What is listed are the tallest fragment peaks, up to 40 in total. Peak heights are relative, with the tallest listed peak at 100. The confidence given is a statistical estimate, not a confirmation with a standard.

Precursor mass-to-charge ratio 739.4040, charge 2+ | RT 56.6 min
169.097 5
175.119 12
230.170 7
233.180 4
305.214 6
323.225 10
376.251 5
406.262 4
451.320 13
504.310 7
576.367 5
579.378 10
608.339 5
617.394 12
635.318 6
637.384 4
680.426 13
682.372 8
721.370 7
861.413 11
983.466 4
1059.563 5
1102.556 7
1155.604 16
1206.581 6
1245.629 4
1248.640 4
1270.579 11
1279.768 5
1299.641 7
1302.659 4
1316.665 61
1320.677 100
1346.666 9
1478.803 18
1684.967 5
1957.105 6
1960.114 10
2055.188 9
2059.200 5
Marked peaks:
| m/z | ion |
|---|---|
| 175.12 | y1 +R |
| 635.32 | y5 |
| 861.41 | y7 +PE |
| 1102.56 | y9 +QL |
| 376.25 | b1 +(tmtpro)-A |
| 504.31 | b2 +Q |
| 617.39 | b3 +L |
| 1059.56 | b7 |
| 305.21 | cleaved tag |
Assignment: (tmtpro)-AQLPESELMR
Reliability: near certain
Modifications: a TMTpro tag on the N-terminus; Monoisotopic mass: 1476.7931 Da; Matched intensity: 16%; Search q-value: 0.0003; Measured neutral mass: 1476.793 Da; Order not shown by the fragments: P4-E5, S6-E7, L8-M9

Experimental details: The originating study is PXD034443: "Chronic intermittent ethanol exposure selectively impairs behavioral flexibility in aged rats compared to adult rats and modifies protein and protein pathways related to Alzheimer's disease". Organism: Rattus norvegicus. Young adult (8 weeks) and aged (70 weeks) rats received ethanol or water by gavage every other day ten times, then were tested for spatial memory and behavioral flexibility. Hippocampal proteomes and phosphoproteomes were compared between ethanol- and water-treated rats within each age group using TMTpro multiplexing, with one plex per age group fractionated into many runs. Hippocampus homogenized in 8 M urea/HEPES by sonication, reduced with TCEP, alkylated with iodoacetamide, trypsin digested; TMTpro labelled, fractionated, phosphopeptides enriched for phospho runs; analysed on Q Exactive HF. Sample details: material: hippocampus; time: aged (70 weeks old at start); tmt mix: ethanol gavage and water gavage rats; fraction: 18. Digestion enzyme: trypsin. Spectra were acquired on Q Exactive HF.